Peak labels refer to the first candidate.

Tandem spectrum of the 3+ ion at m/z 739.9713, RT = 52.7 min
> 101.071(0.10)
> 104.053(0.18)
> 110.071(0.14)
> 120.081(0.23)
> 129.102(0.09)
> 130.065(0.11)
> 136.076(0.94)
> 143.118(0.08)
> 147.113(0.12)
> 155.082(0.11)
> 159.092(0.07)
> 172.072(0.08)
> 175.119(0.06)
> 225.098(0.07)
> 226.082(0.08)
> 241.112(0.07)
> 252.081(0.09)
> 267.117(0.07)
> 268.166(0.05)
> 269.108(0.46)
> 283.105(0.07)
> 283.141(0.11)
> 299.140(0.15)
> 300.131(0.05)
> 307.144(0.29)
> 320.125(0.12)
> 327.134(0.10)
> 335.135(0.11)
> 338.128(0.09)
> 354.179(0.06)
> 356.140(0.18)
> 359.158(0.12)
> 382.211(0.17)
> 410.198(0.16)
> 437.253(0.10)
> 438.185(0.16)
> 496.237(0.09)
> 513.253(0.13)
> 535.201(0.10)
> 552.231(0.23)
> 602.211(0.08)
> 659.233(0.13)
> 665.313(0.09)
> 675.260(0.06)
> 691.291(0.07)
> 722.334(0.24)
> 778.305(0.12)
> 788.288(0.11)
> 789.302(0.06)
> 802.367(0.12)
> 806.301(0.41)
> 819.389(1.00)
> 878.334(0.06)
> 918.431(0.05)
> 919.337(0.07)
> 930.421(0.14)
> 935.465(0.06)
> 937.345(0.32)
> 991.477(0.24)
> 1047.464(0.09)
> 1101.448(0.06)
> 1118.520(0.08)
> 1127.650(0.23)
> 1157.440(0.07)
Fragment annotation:
y(1) +K 147.11
y(2) +C[Carbamidomethyl] 307.14
y(3) +M 438.19
y(4) +N 552.23
y(5) +L 665.31
y(6) +G 722.33
y(7) +P 819.39
y(7)++ 410.20
y(10) +GNQ 1118.52
b(2) +MH 269.11
b(3) +S 356.14
b(5) +MN[Deamidated] 602.21
b(6) +G 659.23
b(7) +F 806.30
b(8) +M 937.35
b(10) +YG 1157.44
y(1)-H2O 129.10
y(4)-NH3 535.20
y(7)-NH3 802.37
y(8)-NH3 930.42
b(3)-H2O 338.13
b(7)-H2O 788.29
b(8)-H2O 919.34
a(2) 241.11
a(7) 778.31
int. PG 155.08
int. GN 172.07
int. HS 225.10
int. PGL 268.17
int. QPG 283.14
int. GNQ 300.13
int. N[Deamidated]GF 320.13
int. YGN 335.14
int. PGLN 382.21
int. PGLNM 513.25
immonium Q 101.07
immonium M 104.05
immonium H 110.07
immonium F 120.08
immonium Y 136.08
Best hit: MHSMN[Deamidated]GFMYGNQPGLNMC[Carbamidomethyl]K
How sure: 0.98
Modifications: deamidation on N5 and carbamidomethylation on C18
Theoretical neutral mass: 2216.8934 Da
Error: -0.6 ppm
Intensity explained: 77%
Cleavages seen: 15 of 18
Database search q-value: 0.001
Species: Zalophus californianus
Observed mass: 2216.892 Da
Residues the ladder does not order: M1-H2, M4-N5, N11-Q12

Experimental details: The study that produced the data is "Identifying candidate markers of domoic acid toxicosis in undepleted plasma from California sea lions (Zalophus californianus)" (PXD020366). The sample originates from Zalophus californianus. Sample details: material: plasma, undepleted. Cleavage enzyme: trypsin. The mass spectrometer used for acquisition was Orbitrap Fusion Lumos.